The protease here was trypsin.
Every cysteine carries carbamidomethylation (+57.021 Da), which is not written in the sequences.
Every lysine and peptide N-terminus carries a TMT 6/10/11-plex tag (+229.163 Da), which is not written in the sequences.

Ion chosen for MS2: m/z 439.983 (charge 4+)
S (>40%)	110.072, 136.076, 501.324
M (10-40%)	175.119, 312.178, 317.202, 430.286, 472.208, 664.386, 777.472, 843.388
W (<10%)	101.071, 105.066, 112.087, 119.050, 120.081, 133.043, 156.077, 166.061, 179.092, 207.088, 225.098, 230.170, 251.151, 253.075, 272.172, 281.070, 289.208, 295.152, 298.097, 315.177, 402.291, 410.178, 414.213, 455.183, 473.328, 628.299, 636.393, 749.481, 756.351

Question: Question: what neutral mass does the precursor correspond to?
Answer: Taking the proton mass 1.00728 off the m/z and then multiplying by 4 gives 1755.903 Da.

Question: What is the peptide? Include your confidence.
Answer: SLAYIHSQGVCHR - 0.99

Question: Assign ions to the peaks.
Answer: 175.119: y1, 312.178: y2, 472.208: y3, 628.299: y5, 756.351: y6, 843.388: y7, 317.202: b1, 430.286: b2, 501.324: b3, 664.386: b4, 777.472: b5, 295.152: y2-NH3, 455.183: y3-NH3, 289.208: a1, 402.291: a2, 473.328: a3, 636.393: a4, 749.481: a5, 207.088: int. HS-H2O, 225.098: int. HS, 251.151: int. IH, 298.097: int. CH, 410.178: int. HSQG, 414.213: int. YIH, 101.071: Q immonium, 110.072: H immonium, 112.087: R-NH3 immonium, 133.043: C(cam) immonium, 136.076: Y immonium, 230.170: tag ion

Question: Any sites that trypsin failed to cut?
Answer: Count: 0.

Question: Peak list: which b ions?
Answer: b1, b2, b3, b4 and b5.

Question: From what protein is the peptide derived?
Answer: Glycogen synthase kinase-3 alpha (GSK3A, P49840), residues 231 to 243.